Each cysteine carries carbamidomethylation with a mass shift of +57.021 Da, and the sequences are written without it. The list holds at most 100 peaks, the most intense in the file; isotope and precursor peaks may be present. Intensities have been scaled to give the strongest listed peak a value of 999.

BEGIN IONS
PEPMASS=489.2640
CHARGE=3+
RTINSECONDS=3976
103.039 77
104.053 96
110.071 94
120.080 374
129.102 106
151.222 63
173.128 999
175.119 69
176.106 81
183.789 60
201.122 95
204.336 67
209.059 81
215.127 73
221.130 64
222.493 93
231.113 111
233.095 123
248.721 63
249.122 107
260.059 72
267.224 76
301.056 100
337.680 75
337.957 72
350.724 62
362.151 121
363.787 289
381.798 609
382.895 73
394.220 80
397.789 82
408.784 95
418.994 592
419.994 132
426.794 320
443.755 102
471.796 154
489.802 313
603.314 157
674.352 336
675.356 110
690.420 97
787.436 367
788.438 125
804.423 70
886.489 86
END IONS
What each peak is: 175.119 y(1), 603.314 y(6), 674.352 y(7), 337.680 y(7)^2+, 787.436 y(8), 394.220 y(8)^2+, 886.489 y(9), 443.755 y(9)^2+, 201.122 b(2), 173.128 a(2), 104.053 immonium M, 120.080 immonium F, 675.356 y(7) 13C, 788.438 y(8) 13C
Matches:
* SIFTMVLAGGKGER (high, 90%)
PTMs: none
Precursor mass error: -3.9 ppm
Intensity explained: 40%
Bond coverage: 6 of 13
Protein match: Glucose-1-phosphate adenylyltransferase (glgC1, A0A0K2GD78)
Location: 3-16
Observed mass: 1464.770 Da

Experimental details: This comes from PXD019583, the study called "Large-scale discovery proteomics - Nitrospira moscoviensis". The sample originates from Nitrospira moscoviensis. Recorded for this sample: run type: fraction series; strain: M-1; genome: NZ_CP011801.1; material: cells; medium: NOB mineral salts medium with nitrite; setting: membrane bioreactor, steady state; extract: soluble protein fraction, high pH reversed-phase fractionated; fraction: high pH fraction 7. Digestion was done with trypsin. For these measurements the instrument was Q Exactive.